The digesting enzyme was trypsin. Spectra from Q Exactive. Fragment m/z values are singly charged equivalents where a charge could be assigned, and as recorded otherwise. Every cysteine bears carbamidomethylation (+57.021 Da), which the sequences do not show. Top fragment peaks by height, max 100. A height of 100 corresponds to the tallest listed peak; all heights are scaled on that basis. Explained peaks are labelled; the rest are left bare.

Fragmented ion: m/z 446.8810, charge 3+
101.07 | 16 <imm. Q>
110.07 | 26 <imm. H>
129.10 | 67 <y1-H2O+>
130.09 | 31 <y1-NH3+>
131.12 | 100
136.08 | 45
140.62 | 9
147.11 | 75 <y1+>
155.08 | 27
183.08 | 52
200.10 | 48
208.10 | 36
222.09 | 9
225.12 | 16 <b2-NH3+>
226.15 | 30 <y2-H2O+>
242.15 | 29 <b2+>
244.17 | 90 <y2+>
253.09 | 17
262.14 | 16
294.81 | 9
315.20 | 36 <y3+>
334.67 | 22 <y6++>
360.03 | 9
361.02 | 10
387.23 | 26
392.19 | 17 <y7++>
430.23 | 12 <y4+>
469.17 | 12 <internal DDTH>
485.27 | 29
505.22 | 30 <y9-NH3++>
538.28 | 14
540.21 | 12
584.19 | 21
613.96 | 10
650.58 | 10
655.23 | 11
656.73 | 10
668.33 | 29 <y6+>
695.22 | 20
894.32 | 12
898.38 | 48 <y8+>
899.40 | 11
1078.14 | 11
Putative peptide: LQAQDDTHDAPK
Certainty: 99%
Modified residues: none
Elemental formula: C55H87N17O22
Error: +0.0 ppm
Share of listed intensity explained: 50%
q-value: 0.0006
Measured neutral mass: 1337.621 Da
Order not fixed by the main ion series: L1-Q2, A3-Q4, T7-H8